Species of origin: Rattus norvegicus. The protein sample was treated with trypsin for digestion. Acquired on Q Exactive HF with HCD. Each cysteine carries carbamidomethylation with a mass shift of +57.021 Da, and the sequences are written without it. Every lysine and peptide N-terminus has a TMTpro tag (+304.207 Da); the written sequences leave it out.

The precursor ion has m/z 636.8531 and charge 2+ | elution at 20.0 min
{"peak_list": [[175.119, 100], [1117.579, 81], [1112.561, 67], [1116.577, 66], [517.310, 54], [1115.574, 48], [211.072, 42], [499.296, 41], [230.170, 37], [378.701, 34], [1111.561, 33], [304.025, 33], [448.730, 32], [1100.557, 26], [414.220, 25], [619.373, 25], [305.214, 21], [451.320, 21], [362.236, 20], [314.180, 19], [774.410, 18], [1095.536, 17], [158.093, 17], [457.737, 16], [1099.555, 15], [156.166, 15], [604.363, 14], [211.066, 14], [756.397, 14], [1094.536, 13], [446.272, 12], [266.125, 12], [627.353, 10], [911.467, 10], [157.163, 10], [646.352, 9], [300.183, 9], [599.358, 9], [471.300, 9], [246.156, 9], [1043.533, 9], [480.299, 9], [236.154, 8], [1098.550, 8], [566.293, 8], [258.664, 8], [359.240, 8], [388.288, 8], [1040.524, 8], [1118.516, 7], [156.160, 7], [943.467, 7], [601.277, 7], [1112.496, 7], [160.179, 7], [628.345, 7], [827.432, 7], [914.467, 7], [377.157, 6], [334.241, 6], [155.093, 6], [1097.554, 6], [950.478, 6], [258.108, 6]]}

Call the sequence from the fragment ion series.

For the precursor at m/z 636.8531 in charge state 2+, the neutral mass is 1271.692 Da.

The y ladder begins at 19.018 (water plus a proton) and is read from the C-terminus:
y1 175.119: +156.101 = R
y2 246.156: +71.037 = A
y3 359.240: +113.084 = L/I
y4 446.272: +87.032 = S
y5 517.310: +71.038 = A
y6 646.352: +129.042 = E
y7 774.410: +128.058 = Q
y8 911.467: +137.057 = H
Gap from the last y ion to MH+: 361.23 = G with the terminal +304.21

Starting from a proton (1.007), the b series reads from the N-terminus:
b1 362.236: +361.229 = G with the terminal +304.21
b2 499.296: +137.060 = H
b3 627.353: +128.057 = Q
b4 756.397: +129.044 = E
b5 827.432: +71.035 = A
b6 914.467: +87.035 = S
End of the b ladder to MH+ - H2O: 340.22 = residues left unassigned

The match is the peptide GHQEASLAR. Its calculated mass is 1271.691 Da. Note that the steps do not separate L from I.

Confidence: secure
Interpreted peaks:
| m/z | ion |
|---|---|
| 158.093 | y1-NH3 |
| 175.119 | y1 |
| 246.156 | y2 |
| 305.214 | cleaved tag |
| 334.241 | a1 |
| 359.240 | y3 |
| 362.236 | b1 |
| 378.701 | b4++ |
| 414.220 | b5++ |
| 446.272 | y4 |
| 448.730 | b6-H2O++ |
| 457.737 | b6++ |
| 471.300 | a2 |
| 499.296 | b2 |
| 517.310 | y5 |
| 599.358 | a3 |
| 627.353 | b3 |
| 628.345 | precursor-NH3++ |
| 646.352 | y6 |
| 756.397 | b4 |
| 774.410 | y7 |
| 827.432 | b5 |
| 911.467 | y8 |
| 914.467 | b6 |